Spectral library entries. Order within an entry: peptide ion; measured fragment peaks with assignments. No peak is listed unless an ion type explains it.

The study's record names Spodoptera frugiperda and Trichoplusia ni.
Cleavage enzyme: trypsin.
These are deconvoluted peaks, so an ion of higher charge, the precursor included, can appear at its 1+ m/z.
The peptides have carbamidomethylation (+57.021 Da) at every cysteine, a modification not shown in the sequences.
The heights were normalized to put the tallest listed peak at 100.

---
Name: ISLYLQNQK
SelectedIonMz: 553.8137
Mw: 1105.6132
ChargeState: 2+
mz: [129.10, 130.09, 136.08, 147.11, 173.13, 183.11, 201.12, 242.15, 243.11, 249.16, 258.14, 277.16, 296.20, 314.20, 364.19, 372.19, 389.21, 405.21, 499.26, 500.25, 517.27, 613.33, 630.36, 776.40, 793.42, 906.50, 993.54]
intensity: [89, 30, 93, 48, 100, 29, 85, 20, 26, 52, 34, 39, 42, 16, 30, 28, 70, 14, 18, 43, 42, 10, 78, 12, 68, 23, 34]
assignment: ["y1-H2O", "y1-NH3", "imm. Y", "y1", "a2", "b2-H2O", "b2", "int LQ", "int QN", "int LY-CO", "y2-NH3", "int LY", "b3-H2O", "b3", "int SLY", "y3-NH3", "y3", "int YLQ", "y4-H2O", "y4-NH3", "y4", "y5-NH3", "y5", "y6-NH3", "y6", "y7", "y8"]
Reliability: 99%

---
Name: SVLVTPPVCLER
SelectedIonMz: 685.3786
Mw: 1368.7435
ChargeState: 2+
mz: [159.11, 175.12, 185.16, 187.11, 201.12, 213.16, 294.18, 296.20, 300.19, 314.21, 399.26, 773.40, 853.42, 870.45, 971.50, 1070.56]
intensity: [9, 2, 3, 19, 1, 2, 2, 2, 25, 5, 5, 11, 2, 100, 51, 24]
assignment: ["a2", "y1", "int VL-CO", "b2", "int VT", "int VL", "int PPV", "int LVT-H2O", "b3", "int LVT", "b4", "y6", "y7-NH3", "y7", "y8", "y9"]
Reliability: 99%

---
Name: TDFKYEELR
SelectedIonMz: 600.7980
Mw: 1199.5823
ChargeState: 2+
mz: [120.08, 175.12, 189.09, 217.08, 288.20, 417.24, 419.23, 546.29, 591.80, 709.35, 837.45, 984.51]
intensity: [16, 8, 6, 18, 16, 13, 18, 8, 7, 100, 30, 36]
assignment: ["imm. F", "y1", "a2", "b2", "y2", "y3", "y6(2+)", "y4", "parent-H2O(2+)", "y5", "y6", "y7"]
Reliability: 99%

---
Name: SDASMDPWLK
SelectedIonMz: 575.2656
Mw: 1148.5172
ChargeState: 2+
mz: [129.10, 130.09, 131.08, 147.11, 159.08, 159.09, 175.07, 203.07, 260.20, 274.10, 284.14, 397.23, 399.17, 446.28, 543.33, 658.36, 789.40, 858.43, 876.43, 947.47]
intensity: [8, 6, 6, 17, 5, 5, 29, 72, 15, 18, 18, 6, 5, 5, 100, 23, 30, 5, 68, 37]
assignment: ["y1-H2O", "y1-NH3", "int AS-CO", "y1", "int AS", "imm. W", "a2", "b2", "y2", "b3", "int PW", "int PWL", "int DPW", "y3", "y4", "y5", "y6", "y7-H2O", "y7", "y8"]
Reliability: 99%

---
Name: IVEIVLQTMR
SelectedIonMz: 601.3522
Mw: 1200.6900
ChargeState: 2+
mz: [175.12, 185.17, 213.16, 325.19, 342.20, 343.20, 407.21, 535.26, 648.35, 747.42, 860.51, 989.54]
intensity: [3, 38, 23, 47, 21, 53, 5, 6, 40, 55, 38, 100]
assignment: ["y1", "a2", "b2", "int LQT-H2O", "b3", "int LQT", "y3", "y4", "y5", "y6", "y7", "y8"]
Reliability: 99%